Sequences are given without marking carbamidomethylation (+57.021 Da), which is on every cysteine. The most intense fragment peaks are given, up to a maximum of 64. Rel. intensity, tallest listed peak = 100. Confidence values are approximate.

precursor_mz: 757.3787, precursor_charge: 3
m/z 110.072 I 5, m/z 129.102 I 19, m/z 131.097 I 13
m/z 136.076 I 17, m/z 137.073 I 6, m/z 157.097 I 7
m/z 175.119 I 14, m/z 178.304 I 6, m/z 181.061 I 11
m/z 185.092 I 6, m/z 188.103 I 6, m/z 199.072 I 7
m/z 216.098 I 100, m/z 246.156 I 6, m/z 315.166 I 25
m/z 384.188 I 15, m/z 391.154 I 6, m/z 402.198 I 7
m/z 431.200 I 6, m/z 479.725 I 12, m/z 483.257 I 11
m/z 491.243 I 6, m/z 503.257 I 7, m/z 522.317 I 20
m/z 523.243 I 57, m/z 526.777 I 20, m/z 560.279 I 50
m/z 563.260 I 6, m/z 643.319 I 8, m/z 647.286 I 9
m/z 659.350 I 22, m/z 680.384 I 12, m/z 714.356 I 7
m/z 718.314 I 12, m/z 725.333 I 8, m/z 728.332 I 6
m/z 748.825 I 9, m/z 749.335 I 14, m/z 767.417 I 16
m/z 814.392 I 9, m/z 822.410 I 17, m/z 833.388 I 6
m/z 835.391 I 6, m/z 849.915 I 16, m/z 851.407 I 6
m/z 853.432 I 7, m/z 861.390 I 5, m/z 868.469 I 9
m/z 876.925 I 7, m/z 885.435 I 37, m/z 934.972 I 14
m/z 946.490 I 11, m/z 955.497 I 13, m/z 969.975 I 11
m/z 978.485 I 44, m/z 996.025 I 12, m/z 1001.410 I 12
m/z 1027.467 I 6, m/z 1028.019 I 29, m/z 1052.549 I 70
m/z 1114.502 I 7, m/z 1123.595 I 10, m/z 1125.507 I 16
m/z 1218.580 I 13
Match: SQVSVAADKNM(+15.99)APSTSGTPIHR
Assignment confidence: 99%
Calculated monoisotopic mass: 2269.1121 Da
Mass error: +1.0 ppm
Share of listed intensity explained: 59%
Source protein: Pantothenate kinase 2 (PANK2, Q8L5Y9)
Position in protein: 22-43
Taxon: Arabidopsis thaliana
Measured neutral mass: 2269.114 Da
Labelled peaks:
  175.119 y1
  522.317 y4
  680.384 y6
  767.417 y7
  868.469 y8
  955.497 y9
  1052.549 y10
  526.777 y10++
  1123.595 y11
  814.392 y15++
  849.915 y16++
  885.435 y17++
  934.972 y18++
  978.485 y19++
  1028.019 y20++
  216.098 b2
  315.166 b3
  402.198 b4
  1218.580 b12
  853.432 y17-CH4SO++
  876.925 y17-NH3++
  946.490 y19-CH4SO++
  969.975 y19-NH3++
  996.025 y20-CH4SO++
  199.072 b2-NH3
  384.188 b4-H2O
  483.257 b5-H2O
  188.103 a2
  157.097 internal PS-CO
  185.092 internal PS
  110.072 imm(H)

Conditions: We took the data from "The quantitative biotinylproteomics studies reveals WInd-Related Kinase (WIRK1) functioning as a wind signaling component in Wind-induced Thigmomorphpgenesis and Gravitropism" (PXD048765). Species: Arabidopsis thaliana. Aerial tissue urea extraction, streptavidin enrichment of biotinylproteins, SDS-PAGE in-gel trypsin digestion, streptavidin enrichment of biotinylpeptides, C18 nanoLC, Orbitrap Fusion Lumos, HCD, data-dependent acquisition. Sample conditions: material: aerial parts; treatment: wind 4 m/s for 5 min; genotype: MKK1-TurboID transgenic. The data come from Orbitrap Fusion Lumos.